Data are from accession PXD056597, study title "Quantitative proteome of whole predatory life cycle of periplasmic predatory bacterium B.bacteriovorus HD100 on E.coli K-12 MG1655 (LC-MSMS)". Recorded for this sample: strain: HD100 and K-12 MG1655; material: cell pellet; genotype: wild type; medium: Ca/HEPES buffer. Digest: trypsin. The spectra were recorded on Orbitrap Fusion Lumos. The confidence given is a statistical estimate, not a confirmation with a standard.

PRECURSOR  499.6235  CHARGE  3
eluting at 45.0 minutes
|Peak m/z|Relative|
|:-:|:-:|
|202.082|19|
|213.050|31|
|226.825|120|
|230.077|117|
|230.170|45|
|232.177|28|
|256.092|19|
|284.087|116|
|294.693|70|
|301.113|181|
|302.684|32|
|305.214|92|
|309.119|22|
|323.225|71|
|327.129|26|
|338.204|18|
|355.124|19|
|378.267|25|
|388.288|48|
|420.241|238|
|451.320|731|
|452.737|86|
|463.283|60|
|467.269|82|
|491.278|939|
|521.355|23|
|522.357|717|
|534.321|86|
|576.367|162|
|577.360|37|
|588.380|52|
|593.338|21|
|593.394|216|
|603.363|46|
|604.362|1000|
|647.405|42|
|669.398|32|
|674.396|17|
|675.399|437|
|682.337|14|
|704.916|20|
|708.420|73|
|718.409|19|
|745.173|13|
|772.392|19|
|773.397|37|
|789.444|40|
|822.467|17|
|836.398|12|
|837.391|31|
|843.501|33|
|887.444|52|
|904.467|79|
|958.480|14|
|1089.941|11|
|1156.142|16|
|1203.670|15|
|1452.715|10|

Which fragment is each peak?
  451.32 y1
  522.36 y2
  593.39 y3
  708.42 y4
  822.47 y5
  420.24 b1
  491.28 b2
  604.36 b3
  675.40 b4
  789.44 b5
  904.47 b6
  887.44 b6-NH3
  958.48 b7-NH3
  463.28 a2
  576.37 a3
  647.41 a4
  202.08 internal ND-CO
  230.08 internal ND
  301.11 internal AND
  305.21 intact tag

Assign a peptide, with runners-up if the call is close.
1. [TMTpro]-DAIANDAAK[TMTpro] - high, 99%